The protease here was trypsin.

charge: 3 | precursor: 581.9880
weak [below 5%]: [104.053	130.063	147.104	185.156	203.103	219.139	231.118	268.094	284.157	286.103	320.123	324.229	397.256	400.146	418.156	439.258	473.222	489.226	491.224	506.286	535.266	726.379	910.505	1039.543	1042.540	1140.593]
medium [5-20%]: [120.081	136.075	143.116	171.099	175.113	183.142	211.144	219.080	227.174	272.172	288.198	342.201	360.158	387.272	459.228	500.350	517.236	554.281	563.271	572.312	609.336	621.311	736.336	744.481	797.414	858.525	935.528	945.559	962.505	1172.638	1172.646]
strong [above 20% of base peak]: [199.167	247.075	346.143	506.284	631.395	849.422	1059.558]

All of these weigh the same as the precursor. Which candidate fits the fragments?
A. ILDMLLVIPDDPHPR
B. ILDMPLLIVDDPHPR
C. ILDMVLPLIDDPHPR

C, i.e. ILDMVLPLIDDPHPR.

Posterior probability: 99%
Fragment annotation:
1059.56: y9
506.28: y4
247.08: internal-DM
849.42: y7
346.14: internal-DMV
736.34: y6
342.20: b3
211.14: internal-LP
227.17: b2
962.51: y8
272.17: y2
219.08: internal-DM-CO
554.28: internal-PLIDD
459.23: internal-LDMV
621.31: y5
1172.65: y10
572.31: b5
360.16: y6-NH3++
324.23: internal-LPL
231.12: internal-MV
104.05: M immonium
439.26: internal-PLID
1042.54: y9-NH3